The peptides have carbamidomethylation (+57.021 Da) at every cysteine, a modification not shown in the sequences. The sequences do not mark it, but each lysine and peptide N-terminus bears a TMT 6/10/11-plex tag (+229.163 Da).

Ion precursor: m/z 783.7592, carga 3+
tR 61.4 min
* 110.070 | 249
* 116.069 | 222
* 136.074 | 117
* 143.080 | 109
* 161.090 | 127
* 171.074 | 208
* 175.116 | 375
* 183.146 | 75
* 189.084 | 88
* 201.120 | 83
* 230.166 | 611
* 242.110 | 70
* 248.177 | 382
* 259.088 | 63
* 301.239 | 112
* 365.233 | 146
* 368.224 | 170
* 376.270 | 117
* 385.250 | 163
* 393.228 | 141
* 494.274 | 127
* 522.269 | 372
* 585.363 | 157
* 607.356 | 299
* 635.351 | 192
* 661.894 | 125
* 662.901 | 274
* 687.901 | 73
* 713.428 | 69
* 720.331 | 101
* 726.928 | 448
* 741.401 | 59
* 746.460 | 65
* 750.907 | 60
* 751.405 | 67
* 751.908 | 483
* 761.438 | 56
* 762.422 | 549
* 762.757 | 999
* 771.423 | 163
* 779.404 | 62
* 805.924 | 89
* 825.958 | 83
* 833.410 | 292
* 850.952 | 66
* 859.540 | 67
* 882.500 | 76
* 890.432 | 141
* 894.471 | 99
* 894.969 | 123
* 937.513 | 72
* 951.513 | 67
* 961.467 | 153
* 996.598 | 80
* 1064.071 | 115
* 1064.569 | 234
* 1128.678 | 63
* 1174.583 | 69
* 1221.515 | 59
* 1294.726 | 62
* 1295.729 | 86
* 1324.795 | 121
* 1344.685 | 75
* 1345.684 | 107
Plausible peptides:
1) YEIM(ox)DGAPVKGESIPIR - near certain
Modified residues: oxidation on M4
Mass error: -11.0 ppm
Bonds covered: 10 of 16
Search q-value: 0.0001
Protein match: Vacuolar protein sorting-associated protein 26A (Vps26a, P40336)
Measured neutral mass: 2348.256 Da
Order not shown by the fragments: M4-D5, G6-A7, P8-V9, G11-E12, S13-I14, P15-I16
Marked peaks: immonium Y at 136.074 | y1 at 175.116 | whole tag at 230.166 | a1 at 365.233 | y3-NH3 at 368.224 | y3 at 385.250 | b1 at 393.228 | a2 at 494.274 | b2 at 522.269 | y5 at 585.363 | a3 at 607.356 | b3 at 635.351 | y10²⁺ at 662.901 | y12²⁺ at 726.928 | precursor-CH4SO³⁺ at 762.422 | precursor-CH4SO³⁺ isotope at 762.757 | y7 at 771.423 | b5-CH4SO at 833.410 | b6-CH4SO at 890.432 | b7-CH4SO at 961.467 | y8 at 1128.678 | y10 at 1324.795

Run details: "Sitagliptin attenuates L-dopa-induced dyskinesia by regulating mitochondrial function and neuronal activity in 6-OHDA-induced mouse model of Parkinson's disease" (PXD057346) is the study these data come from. Sample source (organism): Mus musculus. Conditions of this sample: run type: fraction series; material: striatum; mixed conditions: vehicle + L-dopa and sitagliptin + L-dopa; fraction: fraction 01. Cleavage enzyme: trypsin. These are HCD spectra acquired on Orbitrap Exploris 240.